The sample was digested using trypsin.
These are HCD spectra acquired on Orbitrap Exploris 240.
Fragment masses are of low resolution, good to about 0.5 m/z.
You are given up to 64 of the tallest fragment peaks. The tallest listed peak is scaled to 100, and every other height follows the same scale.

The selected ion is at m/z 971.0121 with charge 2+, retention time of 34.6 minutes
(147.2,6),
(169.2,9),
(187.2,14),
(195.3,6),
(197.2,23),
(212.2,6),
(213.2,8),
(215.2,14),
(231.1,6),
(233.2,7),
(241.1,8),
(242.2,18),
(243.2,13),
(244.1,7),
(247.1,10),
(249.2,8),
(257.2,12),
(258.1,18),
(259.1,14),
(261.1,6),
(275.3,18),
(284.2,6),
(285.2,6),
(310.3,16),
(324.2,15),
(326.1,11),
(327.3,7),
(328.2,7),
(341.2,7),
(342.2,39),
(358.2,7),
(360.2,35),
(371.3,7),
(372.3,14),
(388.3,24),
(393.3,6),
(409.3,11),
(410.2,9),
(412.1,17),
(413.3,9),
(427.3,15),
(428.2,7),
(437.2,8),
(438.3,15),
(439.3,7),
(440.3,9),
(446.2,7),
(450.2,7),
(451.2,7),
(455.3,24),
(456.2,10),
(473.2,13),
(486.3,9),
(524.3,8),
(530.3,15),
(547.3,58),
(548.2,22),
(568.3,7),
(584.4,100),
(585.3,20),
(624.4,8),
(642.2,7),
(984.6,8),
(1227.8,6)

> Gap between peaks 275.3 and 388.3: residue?
With a residue mass of 113.1, leucine or isoleucine (L/I) matches the gap of 113.0.

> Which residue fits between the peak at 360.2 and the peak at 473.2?
A residue mass of 113.1, that of leucine or isoleucine (L/I), matches the observed gap of 113.0.

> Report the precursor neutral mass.
A neutral mass of 1940.010 Da follows from (m/z − 1.00728) × 2.

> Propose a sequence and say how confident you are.
EETIIQNEGETIPVIQK
How sure: 0.99
Lower-ranked matches: none in contention

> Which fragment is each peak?
* 147.2 = y1
* 231.1 = a2
* 241.1 = b2-H2O
* 257.2 = y2-H2O
* 258.1 = y2-NH3
* 259.1 = b2
* 275.3 = y2
* 342.2 = b3-H2O
* 360.2 = b3
* 371.3 = y3-NH3
* 388.3 = y3
* 455.3 = b4-H2O
* 473.2 = b4
* 568.3 = b5-H2O
* 584.4 = y5
* 585.3 = y5 M+1
* 984.6 = y9
* 1227.8 = y11